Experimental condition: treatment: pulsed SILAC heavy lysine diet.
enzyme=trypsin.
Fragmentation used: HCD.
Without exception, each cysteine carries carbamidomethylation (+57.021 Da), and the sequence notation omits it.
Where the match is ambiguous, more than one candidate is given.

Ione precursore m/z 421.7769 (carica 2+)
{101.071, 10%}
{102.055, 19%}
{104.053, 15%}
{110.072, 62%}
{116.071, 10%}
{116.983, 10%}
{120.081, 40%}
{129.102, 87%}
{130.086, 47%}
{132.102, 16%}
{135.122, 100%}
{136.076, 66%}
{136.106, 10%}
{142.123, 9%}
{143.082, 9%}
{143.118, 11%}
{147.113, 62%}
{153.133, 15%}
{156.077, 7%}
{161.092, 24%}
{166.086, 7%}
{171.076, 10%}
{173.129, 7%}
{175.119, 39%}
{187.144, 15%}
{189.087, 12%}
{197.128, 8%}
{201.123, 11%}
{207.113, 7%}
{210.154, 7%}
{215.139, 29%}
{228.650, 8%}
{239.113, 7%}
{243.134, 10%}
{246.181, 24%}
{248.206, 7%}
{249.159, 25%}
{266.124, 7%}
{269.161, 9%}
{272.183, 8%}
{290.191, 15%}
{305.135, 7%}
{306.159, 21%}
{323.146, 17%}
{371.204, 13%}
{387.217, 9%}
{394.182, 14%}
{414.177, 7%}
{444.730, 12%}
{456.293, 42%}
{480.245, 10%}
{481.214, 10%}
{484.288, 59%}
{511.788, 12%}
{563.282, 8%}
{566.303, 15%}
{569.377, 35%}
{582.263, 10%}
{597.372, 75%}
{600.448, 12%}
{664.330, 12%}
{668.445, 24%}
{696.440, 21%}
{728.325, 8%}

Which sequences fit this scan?
RDVIIVK (prob. 0.90)

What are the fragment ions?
{"y1": 147.11, "y2": 246.18, "b3": 371.20, "b4": 484.29, "b5": 597.37, "b6": 696.44, "y1-H2O": 129.10, "y1-NH3": 130.09, "a4": 456.29, "a5": 569.38, "a6": 668.45}